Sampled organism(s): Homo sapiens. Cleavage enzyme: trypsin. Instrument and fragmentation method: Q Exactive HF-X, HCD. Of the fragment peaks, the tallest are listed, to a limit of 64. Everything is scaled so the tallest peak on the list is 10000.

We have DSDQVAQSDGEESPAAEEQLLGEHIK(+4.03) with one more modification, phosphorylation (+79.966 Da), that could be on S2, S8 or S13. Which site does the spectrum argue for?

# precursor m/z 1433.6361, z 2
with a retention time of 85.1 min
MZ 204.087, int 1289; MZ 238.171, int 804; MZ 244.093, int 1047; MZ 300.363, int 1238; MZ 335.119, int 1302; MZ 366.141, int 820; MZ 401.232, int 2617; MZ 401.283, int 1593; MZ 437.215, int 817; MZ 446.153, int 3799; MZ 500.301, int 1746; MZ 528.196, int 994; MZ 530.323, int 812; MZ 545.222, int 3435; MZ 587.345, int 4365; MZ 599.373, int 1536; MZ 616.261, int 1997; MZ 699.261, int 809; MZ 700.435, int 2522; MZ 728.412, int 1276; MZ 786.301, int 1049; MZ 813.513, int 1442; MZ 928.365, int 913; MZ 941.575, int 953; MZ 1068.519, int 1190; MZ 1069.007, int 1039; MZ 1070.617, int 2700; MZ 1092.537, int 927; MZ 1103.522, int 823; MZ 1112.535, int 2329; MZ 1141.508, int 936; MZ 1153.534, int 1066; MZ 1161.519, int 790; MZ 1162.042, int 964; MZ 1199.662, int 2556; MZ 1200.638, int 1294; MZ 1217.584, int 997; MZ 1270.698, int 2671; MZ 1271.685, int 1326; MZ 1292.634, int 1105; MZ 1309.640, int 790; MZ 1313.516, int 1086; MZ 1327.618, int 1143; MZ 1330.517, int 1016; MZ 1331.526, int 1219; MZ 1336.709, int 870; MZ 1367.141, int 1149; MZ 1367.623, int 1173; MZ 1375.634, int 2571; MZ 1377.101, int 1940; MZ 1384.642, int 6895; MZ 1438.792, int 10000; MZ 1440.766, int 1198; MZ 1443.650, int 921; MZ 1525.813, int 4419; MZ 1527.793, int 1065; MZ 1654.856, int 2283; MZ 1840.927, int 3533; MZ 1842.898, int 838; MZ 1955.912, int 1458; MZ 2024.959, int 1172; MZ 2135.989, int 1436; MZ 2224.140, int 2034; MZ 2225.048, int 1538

The site that agrees with y(14) at 1525.813, y(15) at 1654.856 and y(17) at 1840.927 is S8 and not S13. A fit to b(4) at 446.153, b(5) at 545.222 and b(6) at 616.261 is obtained with S8 and not with S2. The position is S8, as in DSDQVAQS(+79.97)DGEESPAAEEQLLGEHIK(+4.03).

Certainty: 0.99
Identified fragments: 1438.792 -> y(13), 1384.642 -> p-H3PO4^2, 1525.813 -> y(14), 587.345 -> y(5), 446.153 -> b(4), 1840.927 -> y(17), 545.222 -> b(5), 1070.617 -> y(9), 1270.698 -> y(11), 1199.662 -> y(10), 700.435 -> y(6), 1112.535 -> y(21)-H3PO4^2, 1654.856 -> y(15), 616.261 -> b(6), 401.283 -> y(3), 813.513 -> y(7), 1331.526 -> b(13)-H3PO4 isotope, 1367.623 -> y(25)-NH3^2, 2024.959 -> y(19)-H3PO4, 244.093 -> internal DQ, 1330.517 -> b(13)-H3PO4, 528.196 -> b(5)-NH3, 941.575 -> y(8), 928.365 -> b(9)-H3PO4, 437.215 -> internal LGEH, 530.323 -> y(4), 1161.519 -> y(21)^2